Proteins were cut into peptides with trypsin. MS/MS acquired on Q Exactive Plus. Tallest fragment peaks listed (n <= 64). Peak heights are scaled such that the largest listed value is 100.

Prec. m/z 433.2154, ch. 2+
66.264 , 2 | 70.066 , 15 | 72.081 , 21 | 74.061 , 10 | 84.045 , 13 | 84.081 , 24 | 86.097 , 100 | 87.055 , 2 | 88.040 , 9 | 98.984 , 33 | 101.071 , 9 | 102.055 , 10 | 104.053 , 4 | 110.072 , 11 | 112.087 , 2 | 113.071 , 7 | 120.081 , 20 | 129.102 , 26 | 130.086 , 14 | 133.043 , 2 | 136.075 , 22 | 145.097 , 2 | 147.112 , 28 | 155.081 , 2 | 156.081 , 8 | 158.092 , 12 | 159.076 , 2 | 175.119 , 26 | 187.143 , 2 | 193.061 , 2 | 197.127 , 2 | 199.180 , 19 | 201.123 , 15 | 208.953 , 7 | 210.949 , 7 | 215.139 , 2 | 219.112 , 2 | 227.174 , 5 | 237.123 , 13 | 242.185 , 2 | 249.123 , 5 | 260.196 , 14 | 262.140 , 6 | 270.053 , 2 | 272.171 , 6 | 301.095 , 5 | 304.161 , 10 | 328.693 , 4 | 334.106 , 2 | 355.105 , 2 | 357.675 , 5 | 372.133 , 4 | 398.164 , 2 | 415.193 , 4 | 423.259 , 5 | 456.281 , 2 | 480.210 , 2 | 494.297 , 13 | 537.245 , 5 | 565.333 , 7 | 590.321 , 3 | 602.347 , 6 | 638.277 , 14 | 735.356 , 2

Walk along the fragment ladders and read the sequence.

At charge 2+, a precursor m/z of 433.2154 gives a neutral mass of 864.416 Da.

y series | from C-terminus | start H2O + H+ (19.018):
y1 147.112: +128.094 = K
y2 260.196: +113.084 = L/I
y3 423.259: +163.063 = Y
y4 494.297: +71.038 = A
y5 565.333: +71.036 = A
From the last y ion to the intact peptide (MH+): 300.09 = residues left unassigned

b ladder as read from the N-terminus, with a proton (1.007) as the base:
b? 301.095: +300.088 = residues left unassigned
b? 372.133: +71.038 = A

From these steps alone: {300.088}AAYLK. Each L may be isoleucine.

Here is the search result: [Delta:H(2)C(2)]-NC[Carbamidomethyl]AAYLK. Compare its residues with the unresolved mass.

The gap of 300.088 is [Delta:H(2)C(2)]-NC[Carbamidomethyl], calculated 300.089.
Peptide mass: 864.416 Da (calculated).

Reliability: 90%
Assigned peaks:
- 84.081: K-NH3 immonium
- 86.097: L/I immonium
- 87.055: N immonium
- 113.071: a1
- 129.102: y1-H2O
- 130.086: y1-NH3
- 133.043: C(cam) immonium
- 136.075: Y immonium
- 147.112: y1
- 242.185: y2-H2O
- 260.196: y2
- 301.095: b2
- 355.105: b3-NH3
- 372.133: b3
- 423.259: y3
- 494.297: y4
- 565.333: y5